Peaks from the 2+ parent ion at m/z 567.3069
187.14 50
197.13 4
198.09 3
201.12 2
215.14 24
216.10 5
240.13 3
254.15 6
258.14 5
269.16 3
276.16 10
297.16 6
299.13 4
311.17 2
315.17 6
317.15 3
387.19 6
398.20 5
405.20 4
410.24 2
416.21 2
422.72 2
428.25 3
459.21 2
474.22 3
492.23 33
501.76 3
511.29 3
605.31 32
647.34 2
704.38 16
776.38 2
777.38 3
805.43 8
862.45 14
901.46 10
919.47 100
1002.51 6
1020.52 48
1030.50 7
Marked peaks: 187.14 (a2); 197.13 (b2-18); 198.09 (internal TGG-18); 201.12 (internal TV); 215.14 (b2); 216.10 (internal TGG); 254.15 (b3-18); 258.14 (y2-18); 276.16 (y2); 311.17 (b4-18); 315.17 (internal GGTV); 317.15 (internal TGGT); 387.19 (y3-18); 405.20 (y3); 422.72 (y8-18(2+)); 459.21 (internal ISEE); 474.22 (y4-18); 492.23 (y4); 501.76 (y10-18(2+)); 511.29 (b6-18); 605.31 (y5); 704.38 (y6); 805.43 (y7); 862.45 (y8); 901.46 (y9-18); 919.47 (y9); 1002.51 (y10-18); 1020.52 (y10)
Possible sequences:
1) LTGGTVISEEK | 99%
Modifications: none | Chemical formula: C48H84N12O19 | Calculated monoisotopic mass: 1132.5976 Da | Matched intensity: 90% | Organism: Chlorobaculum tepidum | Specificity: one end was not made by the enzyme | Residues the ladder does not order: E10-K11

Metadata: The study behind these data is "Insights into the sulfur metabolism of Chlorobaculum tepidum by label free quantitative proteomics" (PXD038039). The sample was prepared from Chlorobaculum tepidum TLS. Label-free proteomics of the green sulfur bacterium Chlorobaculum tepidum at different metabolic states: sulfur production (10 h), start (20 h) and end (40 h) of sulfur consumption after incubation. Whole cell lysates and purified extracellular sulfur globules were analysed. Lysis in S-TRAP buffer, TCEP/IAA, S-TRAP digestion, C18 desalting; nanoLC (C18, 45 min gradient for globules, 180 min for cells) on Orbitrap Fusion Lumos, DDA, HCD. Sample conditions: material: whole cell lysate; time: 40 hours post incubation. Digestion enzyme: trypsin. Precursor fragmentation: HCD.